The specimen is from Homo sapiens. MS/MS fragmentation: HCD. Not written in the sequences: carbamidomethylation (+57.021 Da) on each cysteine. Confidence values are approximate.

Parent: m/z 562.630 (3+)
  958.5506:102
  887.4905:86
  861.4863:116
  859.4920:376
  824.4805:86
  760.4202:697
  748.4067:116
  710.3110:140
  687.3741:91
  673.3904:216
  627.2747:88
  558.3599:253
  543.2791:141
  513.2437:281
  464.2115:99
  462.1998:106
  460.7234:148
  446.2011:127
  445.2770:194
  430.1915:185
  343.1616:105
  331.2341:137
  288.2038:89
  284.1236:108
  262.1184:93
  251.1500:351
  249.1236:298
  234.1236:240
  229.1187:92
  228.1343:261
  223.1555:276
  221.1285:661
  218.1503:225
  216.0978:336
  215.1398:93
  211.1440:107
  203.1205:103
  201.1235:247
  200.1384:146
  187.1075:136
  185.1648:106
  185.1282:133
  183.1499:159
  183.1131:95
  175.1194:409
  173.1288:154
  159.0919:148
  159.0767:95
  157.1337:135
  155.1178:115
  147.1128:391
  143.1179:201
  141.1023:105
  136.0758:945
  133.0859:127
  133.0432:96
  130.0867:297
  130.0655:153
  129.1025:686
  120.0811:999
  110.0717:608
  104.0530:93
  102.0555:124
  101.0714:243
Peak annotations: 120.0811 immonium F; 136.0758 immonium Y; 760.4202 y7; 129.1025 y1-H2O; 221.1285 a2; 147.1128 y1; 859.4920 y8; 216.0978 int(SQ); 249.1236 b2; 130.0867 y1-NH3; 228.1343 int(IN); 558.3599 y5; 201.1235 y2-NH3; 101.0714 immonium Q; 218.1503 y2; 673.3904 y6; 445.2770 y4; 430.1915 int(SDIN); 200.1384 y2-H2O; 710.3110 b6-H2O; 331.2341 y3; 187.1075 int(VS); 157.1337 int(LA-CO); 185.1282 int(LA); 446.2011 b4-H2O; 343.1616 int(DIN); 958.5506 y9; 464.2115 b4; 229.1187 int(DI); 627.2747 b5
Call: TFSQYTVVSDINLAK
Estimated probability: 99%
Calculated mass: 1684.8672 Da; Protein match: All-trans-retinol dehydrogenase [NAD(+)] ADH4 (ADH4, P08319); Protein's organism: Homo sapiens; Measured neutral mass: 1684.868 Da; Order taken from the database: T1-F2, S3-Q4